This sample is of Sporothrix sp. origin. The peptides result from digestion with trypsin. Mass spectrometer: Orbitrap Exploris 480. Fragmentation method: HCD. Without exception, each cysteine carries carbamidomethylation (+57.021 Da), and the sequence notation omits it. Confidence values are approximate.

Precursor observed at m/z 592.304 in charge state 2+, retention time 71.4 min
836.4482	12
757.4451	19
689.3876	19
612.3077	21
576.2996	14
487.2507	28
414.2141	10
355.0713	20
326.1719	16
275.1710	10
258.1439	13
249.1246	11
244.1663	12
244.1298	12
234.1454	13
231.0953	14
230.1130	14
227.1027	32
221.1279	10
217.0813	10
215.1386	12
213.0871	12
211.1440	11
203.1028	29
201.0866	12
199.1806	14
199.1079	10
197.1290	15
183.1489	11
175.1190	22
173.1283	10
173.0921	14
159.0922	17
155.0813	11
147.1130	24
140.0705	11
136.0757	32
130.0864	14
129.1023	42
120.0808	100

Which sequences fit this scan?
EAFFLDQVSK (confidence 0.99)

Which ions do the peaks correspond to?
mz,ion
147.1130,y1
234.1454,y2
576.2996,y5
689.3876,y6
836.4482,y7
201.0866,b2
129.1023,y1-H2O
130.0864,y1-NH3
173.0921,a2
120.0808,imm F

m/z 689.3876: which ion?
That's y6 at m/z 689.3876, in other words the last 6 residues (LDQVSK), charge 1+.

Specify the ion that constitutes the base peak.
That peak, m/z 120.0808, is imm F: the immonium ion of phenylalanine.